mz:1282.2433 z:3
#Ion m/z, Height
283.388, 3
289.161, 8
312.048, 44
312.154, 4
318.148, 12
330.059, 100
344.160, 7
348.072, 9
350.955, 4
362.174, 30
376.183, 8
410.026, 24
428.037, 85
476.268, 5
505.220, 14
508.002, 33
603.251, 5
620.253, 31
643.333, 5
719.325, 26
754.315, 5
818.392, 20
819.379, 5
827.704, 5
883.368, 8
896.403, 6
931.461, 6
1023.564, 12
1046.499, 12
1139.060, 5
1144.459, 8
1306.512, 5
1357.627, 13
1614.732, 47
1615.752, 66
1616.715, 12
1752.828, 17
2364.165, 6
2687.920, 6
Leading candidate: M[Oxidation]TIGTDLDTADVVEEMGAEHVPC[Carbamidomethyl]PVDDIVVDEDNK (probable, 90%)
Mods: oxidation on M1 and carbamidomethylation on C23; Explained intensity: 30%; Bonds covered: 10 of 34; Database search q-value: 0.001; Observed mass: 3843.708 Da
Ion assignments:
- 312.154: int(PVD)
- 344.160: b3-H2O
- 362.174: b3
- 376.183: y3
- 505.220: y4
- 620.253: y5
- 719.325: y6
- 818.392: y7
- 931.461: y8
- 1046.499: y9
- 1357.627: y12
- 1614.732: y14

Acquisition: Protein cleavage by trypsin.